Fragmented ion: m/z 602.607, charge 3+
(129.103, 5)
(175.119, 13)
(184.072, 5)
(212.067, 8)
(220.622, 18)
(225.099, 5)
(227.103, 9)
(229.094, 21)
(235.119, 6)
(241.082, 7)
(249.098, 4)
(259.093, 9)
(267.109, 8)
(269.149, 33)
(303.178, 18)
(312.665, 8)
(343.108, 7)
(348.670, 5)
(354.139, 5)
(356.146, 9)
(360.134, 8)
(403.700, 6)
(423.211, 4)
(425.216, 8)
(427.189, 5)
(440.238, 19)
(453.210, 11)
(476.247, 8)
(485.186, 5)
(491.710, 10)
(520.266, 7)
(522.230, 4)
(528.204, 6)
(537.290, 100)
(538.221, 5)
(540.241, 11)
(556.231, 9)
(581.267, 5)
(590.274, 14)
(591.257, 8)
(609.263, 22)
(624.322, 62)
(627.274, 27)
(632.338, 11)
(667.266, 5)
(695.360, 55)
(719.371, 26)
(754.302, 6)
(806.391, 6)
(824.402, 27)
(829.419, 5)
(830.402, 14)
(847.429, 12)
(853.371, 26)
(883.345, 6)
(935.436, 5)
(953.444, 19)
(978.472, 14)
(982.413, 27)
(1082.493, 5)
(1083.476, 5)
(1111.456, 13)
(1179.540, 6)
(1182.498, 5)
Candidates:
#1 VSEHSSPEEEASPHQR: very high
Molecular formula: C73H112N24O30 | Theoretical neutral mass: 1804.7976 Da | Bond coverage: 12 of 15 | From protein: Protein phosphatase 1 regulatory subunit 1B (Ppp1r1b, Q60829) | Residues: 41-56 | Taxon: Mus musculus | Measured neutral mass: 1804.799 Da
Matched peaks: 175.119 y1, 220.622 y3^2, 225.099 internal HS, 227.103 internal PE, 235.119 internal PH, 241.082 internal EE-18, 249.098 internal EH-18, 259.093 internal EE, 267.109 internal EH, 269.149 y4^2, 303.178 y2, 312.665 y5^2, 354.139 internal SEH, 356.146 internal PEE, 403.700 y7-18^2, 423.211 y3-17, 425.216 a4, 427.189 b8^2, 440.238 y3, 453.210 b4, 485.186 internal PEEE, 491.710 b9^2, 520.266 y4-17, 522.230 b5-18, 537.290 y4, 540.241 b5, 556.231 b10^2, 581.267 y10-18^2, 590.274 y10^2, 609.263 b6-18, 624.322 y5, 627.274 b6, 695.360 y6, 806.391 y7-18, 824.402 y7, 853.371 b8, 935.436 y8-18, 953.444 y8, 982.413 b9, 1082.493 y9, 1111.456 b10, 1179.540 y10, 1182.498 b11

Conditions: Species of origin: Mus musculus. Recorded for this sample: material: whole brain; genotype: wild type (Grb2 fl/fl control). Digest: trypsin. Instrument: Q Exactive Plus; fragmentation: HCD.